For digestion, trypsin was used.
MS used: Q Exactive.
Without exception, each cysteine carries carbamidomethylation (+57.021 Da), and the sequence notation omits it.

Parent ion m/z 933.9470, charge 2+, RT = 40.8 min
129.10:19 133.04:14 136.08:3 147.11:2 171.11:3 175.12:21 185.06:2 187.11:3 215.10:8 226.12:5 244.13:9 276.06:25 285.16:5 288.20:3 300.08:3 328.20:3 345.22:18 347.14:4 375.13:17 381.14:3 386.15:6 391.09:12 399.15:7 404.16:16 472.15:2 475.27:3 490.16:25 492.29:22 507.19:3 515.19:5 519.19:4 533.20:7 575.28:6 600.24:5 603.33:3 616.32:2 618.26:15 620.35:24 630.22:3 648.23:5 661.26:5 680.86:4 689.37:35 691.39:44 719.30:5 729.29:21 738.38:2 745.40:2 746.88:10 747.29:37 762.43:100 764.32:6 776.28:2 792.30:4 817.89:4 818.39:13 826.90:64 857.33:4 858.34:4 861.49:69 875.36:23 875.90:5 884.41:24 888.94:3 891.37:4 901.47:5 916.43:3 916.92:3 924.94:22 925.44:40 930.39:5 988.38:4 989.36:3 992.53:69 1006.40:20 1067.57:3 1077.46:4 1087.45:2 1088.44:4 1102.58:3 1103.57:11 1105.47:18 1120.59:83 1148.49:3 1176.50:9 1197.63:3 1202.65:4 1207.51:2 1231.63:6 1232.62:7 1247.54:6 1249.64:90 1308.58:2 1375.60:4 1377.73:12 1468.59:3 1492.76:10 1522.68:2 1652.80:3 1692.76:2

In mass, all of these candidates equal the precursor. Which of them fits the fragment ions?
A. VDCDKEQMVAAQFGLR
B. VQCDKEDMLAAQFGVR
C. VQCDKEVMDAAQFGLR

VDCDKEQMVAAQFGLR, candidate A.

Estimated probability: 99%
Matched peaks: 175.12: y1; 288.20: y2; 345.22: y3; 492.29: y4; 620.35: y5; 691.39: y6; 762.43: y7; 861.49: y8; 992.53: y9; 1120.59: y10; 1249.64: y11; 1377.73: y12; 689.37: y12++; 1492.76: y13; 746.88: y13++; 1652.80: y14; 826.90: y14++; 884.41: y15++; 215.10: b2; 375.13: b3; 490.16: b4; 618.26: b5; 747.29: b6; 875.36: b7; 1006.40: b8; 1105.47: b9; 1176.50: b10; 1247.54: b11; 1375.60: b12; 1522.68: b13; 1692.76: b15; 328.20: y3-NH3; 475.27: y4-NH3; 603.33: y5-NH3; 745.40: y7-NH3; 1103.57: y10-NH3; 1231.63: y11-H2O; 1232.62: y11-NH3; 616.32: y11-H2O++; 680.86: y12-NH3++; 817.89: y14-H2O++; 818.39: y14-NH3++; 875.90: y15-NH3++; 472.15: b4-H2O; 600.24: b5-H2O; 729.29: b6-H2O; 858.34: b7-NH3; 988.38: b8-H2O; 1087.45: b9-H2O; 1088.44: b9-NH3; 187.11: a2; 347.14: a3; 719.30: a6; 1077.46: a9; 924.94: p-H2O++; 925.44: p-NH3++; 171.11: internal VA; 244.13: internal DK; 276.06: internal DC; 391.09: internal DCD; 404.16: internal CDK; 519.19: internal DCDK; 533.20: internal CDKE; 133.04: immonium C(cam)